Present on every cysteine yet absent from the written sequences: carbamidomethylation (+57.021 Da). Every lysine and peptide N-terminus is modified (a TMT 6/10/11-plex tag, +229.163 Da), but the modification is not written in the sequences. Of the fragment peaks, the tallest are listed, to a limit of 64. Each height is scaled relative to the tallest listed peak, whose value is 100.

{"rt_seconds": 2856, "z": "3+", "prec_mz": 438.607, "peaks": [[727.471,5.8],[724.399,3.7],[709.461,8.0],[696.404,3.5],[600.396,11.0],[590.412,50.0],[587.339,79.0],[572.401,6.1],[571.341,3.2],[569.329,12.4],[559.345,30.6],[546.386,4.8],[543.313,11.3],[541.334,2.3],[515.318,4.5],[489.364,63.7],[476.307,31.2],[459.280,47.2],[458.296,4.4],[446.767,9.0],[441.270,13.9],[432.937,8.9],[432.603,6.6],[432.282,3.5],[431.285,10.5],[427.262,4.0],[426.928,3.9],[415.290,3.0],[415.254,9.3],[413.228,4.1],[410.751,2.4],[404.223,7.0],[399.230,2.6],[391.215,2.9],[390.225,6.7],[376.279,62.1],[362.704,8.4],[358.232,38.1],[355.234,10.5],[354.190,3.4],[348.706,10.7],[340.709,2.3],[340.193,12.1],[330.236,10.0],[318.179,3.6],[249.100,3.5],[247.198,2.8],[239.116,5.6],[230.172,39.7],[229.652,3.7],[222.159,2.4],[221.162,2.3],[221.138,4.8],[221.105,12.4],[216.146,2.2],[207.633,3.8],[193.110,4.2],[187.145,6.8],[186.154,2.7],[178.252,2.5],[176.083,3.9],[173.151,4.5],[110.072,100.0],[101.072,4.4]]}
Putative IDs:
- QTQHTLK, probability 99%
Bonds covered: 6 of 6
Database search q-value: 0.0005
From protein: Chromosome segregation ATPase-like protein (Dhaf_2035, B8FRF7)
Position in protein: 1043-1049
Protein's organism: Desulfitobacterium hafniense
Neutral mass: 1312.799 Da
Order not shown by the fragments: none
Peak annotations:
  101.072 imm. Q
  110.072 imm. H
  221.105 int HT-H2O
  230.172 intact tag
  239.116 int HT
  330.236 a1+
  354.190 b4-NH3++
  355.234 y4-H2O++
  358.232 b1+
  362.704 b4++
  376.279 y1+
  404.223 b5-H2O++
  413.228 b5++
  431.285 a2+
  432.603 precursor-H2O+++
  432.937 precursor-H2O+++ iso1
  441.270 b2-H2O+
  459.280 b2+
  489.364 y2+
  559.345 a3+
  569.329 b3-H2O+
  572.401 y3-H2O+
  587.339 b3+
  590.412 y3+
  696.404 a4+
  709.461 y4-H2O+
  724.399 b4+
  727.471 y4+

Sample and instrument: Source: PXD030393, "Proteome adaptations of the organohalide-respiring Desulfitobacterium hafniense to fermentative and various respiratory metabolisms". The material is from Desulfitobacterium hafniense DCB-2. The sample: strain: DCB-2; material: cells; extract: OFF-Gel peptide fraction; fraction: 12. The proteins had been digested by trypsin. Precursors were fragmented using HCD; instrument: Orbitrap Fusion Lumos.